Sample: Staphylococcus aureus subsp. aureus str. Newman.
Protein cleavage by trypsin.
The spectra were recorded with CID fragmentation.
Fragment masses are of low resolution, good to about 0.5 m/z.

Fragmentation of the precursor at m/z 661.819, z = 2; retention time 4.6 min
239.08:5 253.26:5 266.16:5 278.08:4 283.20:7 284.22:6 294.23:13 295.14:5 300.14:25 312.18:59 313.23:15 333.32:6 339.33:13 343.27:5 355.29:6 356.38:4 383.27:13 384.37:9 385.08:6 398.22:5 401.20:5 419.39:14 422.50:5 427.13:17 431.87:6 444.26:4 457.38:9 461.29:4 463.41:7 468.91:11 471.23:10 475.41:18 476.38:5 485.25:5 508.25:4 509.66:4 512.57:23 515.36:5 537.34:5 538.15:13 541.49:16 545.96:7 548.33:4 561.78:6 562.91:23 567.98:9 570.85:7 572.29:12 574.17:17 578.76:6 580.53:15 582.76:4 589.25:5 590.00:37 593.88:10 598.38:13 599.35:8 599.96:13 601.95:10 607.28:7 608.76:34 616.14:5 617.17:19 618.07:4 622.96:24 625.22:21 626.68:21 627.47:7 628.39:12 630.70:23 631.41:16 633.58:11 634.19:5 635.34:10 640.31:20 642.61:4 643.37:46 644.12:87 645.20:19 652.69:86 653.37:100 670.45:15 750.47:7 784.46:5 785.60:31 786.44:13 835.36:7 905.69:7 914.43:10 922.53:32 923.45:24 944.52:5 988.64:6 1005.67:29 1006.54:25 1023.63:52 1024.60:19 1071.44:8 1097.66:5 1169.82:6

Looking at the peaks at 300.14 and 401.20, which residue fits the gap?
gap=101.06; residue=threonine (T); residue mass=101.05

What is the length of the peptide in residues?
11 residues in total.

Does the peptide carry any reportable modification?
Yes, specifically a heavy SILAC label on K2 and a heavy SILAC label on K11.

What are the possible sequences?
YK(+8.01)THDENNSAK(+8.01) (confident)

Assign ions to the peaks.
ion	m/z
b2-NH3	283.20
b2	300.14
b3-H2O	383.27
b3	401.20
y4	427.13
y9^2	512.57
b4	538.15
y5	541.49
y10^2	580.53
b5-H2O	635.34
precursor-H2O^2	652.69
y6	670.45
y7	785.60
y7 isotope	786.44
y8	922.53
y8 isotope	923.45
y9	1023.63
y9 isotope	1024.60
b9	1097.66

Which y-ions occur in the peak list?
y4, y5, y6, y7, y8, y9 and y10.